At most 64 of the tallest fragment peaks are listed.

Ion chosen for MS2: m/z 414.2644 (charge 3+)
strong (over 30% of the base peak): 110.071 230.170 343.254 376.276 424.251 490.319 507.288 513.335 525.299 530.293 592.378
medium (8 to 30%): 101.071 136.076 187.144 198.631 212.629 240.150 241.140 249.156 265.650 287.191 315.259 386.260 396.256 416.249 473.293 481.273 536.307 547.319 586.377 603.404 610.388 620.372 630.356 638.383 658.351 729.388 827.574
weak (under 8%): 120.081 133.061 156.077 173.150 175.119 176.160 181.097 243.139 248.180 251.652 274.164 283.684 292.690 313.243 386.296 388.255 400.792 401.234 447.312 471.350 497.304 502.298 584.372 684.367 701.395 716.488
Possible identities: {"(+229.16)-GHTLIK(+229.16)N": 0.99}
Modified residues: a TMT 6/10/11-plex tag on the N-terminus and a TMT 6/10/11-plex tag on K6 | Mass error: +0.7 ppm | Intensity explained: 43% | Cleavages seen: 6 of 6 | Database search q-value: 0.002 | Protein: Isoform 1B of Desmocollin-1 (DSC1, Q08554-2) | Precursor neutral mass: 1239.771 Da | Order not shown by the fragments: none
Peak labels:
* 133.061 = y1
* 490.319 = y2
* 603.404 = y3
* 716.488 = y4
* 287.191 = b1
* 424.251 = b2
* 212.629 = b2(2+)
* 525.299 = b3
* 638.383 = b4
* 473.293 = y2-17
* 586.377 = y3-17
* 507.288 = b3-18
* 620.372 = b4-18
* 396.256 = a2
* 497.304 = a3
* 610.388 = a4
* 110.071 = imm(H)
* 230.170 = cleaved tag

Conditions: Sample from Homo sapiens. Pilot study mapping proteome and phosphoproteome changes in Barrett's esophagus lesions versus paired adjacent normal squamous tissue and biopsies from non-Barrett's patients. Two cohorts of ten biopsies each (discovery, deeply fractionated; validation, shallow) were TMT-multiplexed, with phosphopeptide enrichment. Recorded for this sample: material: esophageal biopsy; multiplexed: Barrett's esophagus, paired adjacent normal and non-Barrett's control biopsies. The digest was prepared with trypsin. Which instrument? Q Exactive HF-X. Note that fragments of known charge are reported as if singly charged.